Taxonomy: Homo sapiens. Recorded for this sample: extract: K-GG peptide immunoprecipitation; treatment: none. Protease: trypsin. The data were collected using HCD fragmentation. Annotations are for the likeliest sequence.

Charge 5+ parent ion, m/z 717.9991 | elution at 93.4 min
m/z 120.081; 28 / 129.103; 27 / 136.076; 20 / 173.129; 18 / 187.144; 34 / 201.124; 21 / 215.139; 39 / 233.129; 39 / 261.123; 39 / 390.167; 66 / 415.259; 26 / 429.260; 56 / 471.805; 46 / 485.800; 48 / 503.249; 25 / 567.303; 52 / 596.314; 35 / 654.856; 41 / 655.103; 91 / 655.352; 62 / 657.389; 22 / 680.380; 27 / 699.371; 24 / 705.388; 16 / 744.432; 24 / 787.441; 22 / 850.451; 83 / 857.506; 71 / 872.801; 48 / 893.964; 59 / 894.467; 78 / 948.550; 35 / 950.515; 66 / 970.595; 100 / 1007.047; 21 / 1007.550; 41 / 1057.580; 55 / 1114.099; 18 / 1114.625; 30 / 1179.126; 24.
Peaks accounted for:
ion	m/z
imm F	120.081
y1-H2O	129.103
imm Y	136.076
internal IT-CO	187.144
y5+++	201.124
internal IT	215.139
internal PY-CO	233.129
internal PY	261.123
internal PYE	390.167
b4	415.259
b8++	429.260
b9++	485.800
internal IPYE	503.249
y14+++	567.303
y15+++	596.314
b6	657.389
b12++	680.380
y18+++	705.388
b7	744.432
b14++	787.441
y14++	850.451
b8	857.506
y22+++	872.801
y15++	893.964
y15++ 13C	894.467
y8	948.550
y16++	950.515
b9	970.595
y17++	1007.047
y17++ 13C	1007.550
y18++	1057.580
y19++	1114.099
Candidates, best first: {"TKKGELSIIPYEITLLSPC[+57.0215]LHMLPHLHFGLK": "very likely"}
PTMs: carbamidomethylation on C19
Molecular formula: C167H269N41O42S2
Calculated mass: 3584.9615 Da
From protein: Lysine--tRNA ligase (KARS1, Q15046)
Location: 191-221
Taxon: Homo sapiens
Precursor neutral mass: 3584.959 Da